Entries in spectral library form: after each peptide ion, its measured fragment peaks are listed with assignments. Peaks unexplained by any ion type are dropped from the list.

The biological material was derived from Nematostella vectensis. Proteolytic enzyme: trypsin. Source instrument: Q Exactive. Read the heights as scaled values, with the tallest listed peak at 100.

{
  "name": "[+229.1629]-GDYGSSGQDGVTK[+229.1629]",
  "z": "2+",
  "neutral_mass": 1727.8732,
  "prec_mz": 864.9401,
  "Mz": [230.1693, 259.1957, 287.1903, 376.2742, 402.2172, 477.3217, 537.2878, 554.2908, 565.2794, 576.3899, 622.3002, 633.4105, 681.3380, 709.3323, 748.4370, 796.3637, 853.3845, 876.4957, 933.5164, 953.4481, 981.4437, 1020.5485, 1078.4570, 1096.4698, 1107.5811, 1153.4917, 1164.6025, 1224.5642, 1252.5586, 1327.6644, 1335.5940, 1353.6068],
  "height": [100, 7, 20, 38, 71, 44, 7, 6, 17, 6, 13, 97, 7, 14, 13, 10, 7, 4, 13, 5, 12, 12, 4, 77, 8, 17, 14, 13, 17, 27, 4, 9],
  "assignment": ["intact tag", "a_1", "b_1", "y_1", "b_2", "y_2", "a_3", "y_9 2+", "b_3", "y_3", "b_4", "y_4", "a_5", "b_5", "y_5", "b_6", "b_7", "y_6", "y_7", "a_8", "b_8", "y_8", "b_9-H2O", "b_9", "y_9", "b_10", "y_10", "a_11", "b_11", "y_11", "b_12-H2O", "b_12"]
}
ID confidence: secure, 99%

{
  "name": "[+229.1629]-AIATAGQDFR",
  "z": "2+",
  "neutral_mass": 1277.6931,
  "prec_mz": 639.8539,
  "Mz": [101.0708, 112.0868, 120.0804, 158.0917, 175.1182, 186.0864, 230.1691, 235.1067, 263.1015, 273.2111, 301.1125, 301.2057, 304.1750, 305.1592, 322.1857, 372.1499, 386.2948, 414.2894, 420.1856, 437.2131, 457.3310, 485.3263, 558.3791, 568.3633, 586.3733, 622.2921, 629.4160, 657.4099, 693.3274, 714.4311, 794.3751, 814.4963, 842.4899, 865.4122, 957.5164, 978.4957],
  "height": [2, 3, 11, 8, 20, 2, 30, 3, 1, 10, 2, 26, 1, 8, 100, 2, 6, 16, 2, 1, 1, 13, 2, 2, 13, 2, 1, 9, 3, 6, 4, 1, 4, 9, 26, 8],
  "assignment": ["imm Q", "imm R-NH3", "imm F", "y_1-NH3", "y_1", "internal GQ", "intact tag", "internal DF-CO", "internal DF", "a_1", "internal GQD", "b_1", "y_2-H2O", "y_2-NH3", "y_2", "internal AGQD", "a_2", "b_2", "y_3-NH3", "y_3", "a_3", "b_3", "a_4", "b_4-H2O", "b_4", "y_5", "a_5", "b_5", "y_6", "b_6", "y_7", "a_7", "b_7", "y_8", "b_8", "y_9"]
}
ID confidence: secure, 99%

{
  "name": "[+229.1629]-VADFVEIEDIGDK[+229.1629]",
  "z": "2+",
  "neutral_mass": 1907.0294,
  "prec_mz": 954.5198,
  "Mz": [120.0804, 230.1692, 235.1070, 263.1016, 301.2424, 329.2372, 334.1391, 376.2742, 400.2740, 491.3016, 515.3007, 548.3220, 634.3732, 661.4055, 662.3672, 733.4412, 761.4359, 776.4324, 890.4793, 905.4748, 1003.5642, 1018.5587, 1147.5999],
  "height": [8, 100, 6, 12, 23, 32, 2, 58, 14, 7, 59, 19, 4, 23, 16, 2, 11, 6, 15, 6, 4, 4, 4],
  "assignment": ["imm F", "intact tag", "internal DF-CO", "internal DF", "a_1", "b_1", "internal ADF", "y_1", "b_2", "y_2", "b_3", "y_3", "a_4", "y_4", "b_4", "a_5", "b_5", "y_5", "b_6", "y_6", "b_7", "y_7", "y_8"]
}
ID confidence: secure, 99%

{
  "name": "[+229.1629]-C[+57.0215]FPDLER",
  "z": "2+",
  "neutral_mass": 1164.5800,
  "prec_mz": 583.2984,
  "Mz": [102.0555, 112.0870, 120.0808, 158.0921, 175.1186, 213.0865, 230.1697, 287.1340, 304.1606, 326.1699, 360.1545, 362.2050, 390.2000, 400.2179, 417.2448, 455.2124, 509.2733, 515.2438, 532.2722, 537.2684, 574.2889, 612.2970, 629.3243, 749.3471, 759.3631, 776.3936, 834.4357, 862.4312, 963.4774, 991.4775],
  "height": [21, 12, 9, 16, 100, 11, 61, 8, 4, 6, 3, 14, 37, 5, 74, 3, 14, 3, 3, 31, 3, 5, 13, 85, 3, 12, 3, 15, 3, 10],
  "assignment": ["imm E", "imm R-NH3", "imm F", "y_1-NH3", "y_1", "internal PD", "intact tag", "y_2-NH3", "y_2", "internal PDL", "internal FPD", "a_1", "b_1", "y_3-NH3", "y_3", "internal PDLE", "a_2", "y_4-NH3", "y_4", "b_2", "p-H2O 2+", "y_5-NH3", "y_5", "b_4", "y_6-NH3", "y_6", "a_5", "b_5", "a_6", "b_6"]
}
ID confidence: secure, 99%

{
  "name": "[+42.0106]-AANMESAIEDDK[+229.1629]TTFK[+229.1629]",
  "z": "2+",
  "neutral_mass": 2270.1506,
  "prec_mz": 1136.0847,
  "Mz": [114.0547, 158.0918, 185.0913, 186.0867, 230.1694, 261.0897, 299.1339, 375.1330, 376.2746, 430.1735, 523.3418, 542.1883, 559.2145, 624.3896, 725.4351, 1071.0419, 1082.6934, 1197.7177, 1312.7467, 1441.7849, 1554.8617],
  "height": [6, 7, 22, 50, 100, 7, 73, 8, 62, 34, 16, 10, 9, 10, 10, 7, 61, 38, 10, 23, 22],
  "assignment": ["b_1", "internal AN-CO", "b_2", "internal AN", "intact tag", "internal ME", "b_3", "internal NME", "y_1", "b_4", "y_2", "b_5-NH3", "b_5", "y_3", "y_4", "y_15-NH3 2+", "y_5", "y_6", "y_7", "y_8", "y_9"]
}
ID confidence: secure, 99%